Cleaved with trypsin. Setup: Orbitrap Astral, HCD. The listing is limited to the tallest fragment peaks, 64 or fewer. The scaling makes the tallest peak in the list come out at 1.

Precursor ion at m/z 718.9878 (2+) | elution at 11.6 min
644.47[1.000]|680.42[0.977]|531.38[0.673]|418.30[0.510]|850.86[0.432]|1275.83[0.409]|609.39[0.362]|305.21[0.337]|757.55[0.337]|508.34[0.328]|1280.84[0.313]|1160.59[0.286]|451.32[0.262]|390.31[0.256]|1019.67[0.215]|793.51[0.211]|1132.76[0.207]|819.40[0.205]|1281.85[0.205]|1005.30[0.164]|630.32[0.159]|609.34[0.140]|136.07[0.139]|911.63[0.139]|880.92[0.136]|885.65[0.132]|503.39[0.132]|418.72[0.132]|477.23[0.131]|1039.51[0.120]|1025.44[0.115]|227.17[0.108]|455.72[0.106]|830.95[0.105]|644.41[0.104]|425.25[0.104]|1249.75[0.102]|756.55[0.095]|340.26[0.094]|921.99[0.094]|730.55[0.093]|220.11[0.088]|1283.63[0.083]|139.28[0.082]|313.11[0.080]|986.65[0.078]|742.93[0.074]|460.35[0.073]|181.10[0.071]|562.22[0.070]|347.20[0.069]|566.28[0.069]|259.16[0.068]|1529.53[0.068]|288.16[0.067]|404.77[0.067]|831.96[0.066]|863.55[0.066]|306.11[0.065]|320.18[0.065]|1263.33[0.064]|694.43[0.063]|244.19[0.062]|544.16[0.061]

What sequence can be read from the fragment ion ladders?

The neutral mass calculated from the precursor m/z 718.9878 and charge 2+ is 1435.961 Da.

For the y series, read from the C-terminus and start from water plus a proton (19.018):
y2 508.34: +489.32 = perhaps G + K(+304.21) (order unknown)
y3 609.39: +101.05 = T
y4 680.42: +71.03 = A
y5 793.51: +113.09 = L/I
y7 1019.67: +226.16 = perhaps L/I + L/I
From the last y ion up to MH+: 417.30 = L/I with the terminal +304.21

b ladder, read from the N-terminal end, beginning with a proton (1.007):
b1 418.30: +417.29 = L/I with the terminal +304.21
b2 531.38: +113.08 = L/I
b3 644.47: +113.09 = L/I
b4 757.55: +113.08 = L/I
b? 986.65: +229.10 = perhaps Q + T (order unknown)
Gap from the last b ion to MH+ - H2O: 432.31 = K(+304.21)

The complement of y 508.34 lies 57.01 from b 986.65: G

matched_peptide = [+304.2071]-LLLIATGK[+304.2071]; calculated_mass = 1435.962 Da. The masses do not tell L from I, so that choice is not read from the ladders.

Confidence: secure
Fragment matches:
ion	m/z
y2	508.34
y3	609.39
y4	680.42
y5	793.51
y7	1019.67
b1	418.30
b2	531.38
b3	644.47
b4	757.55
b7	986.65
b6-H2O	911.63
a2	503.39
internal LL	227.17
internal LLI	340.26
intact tag	305.21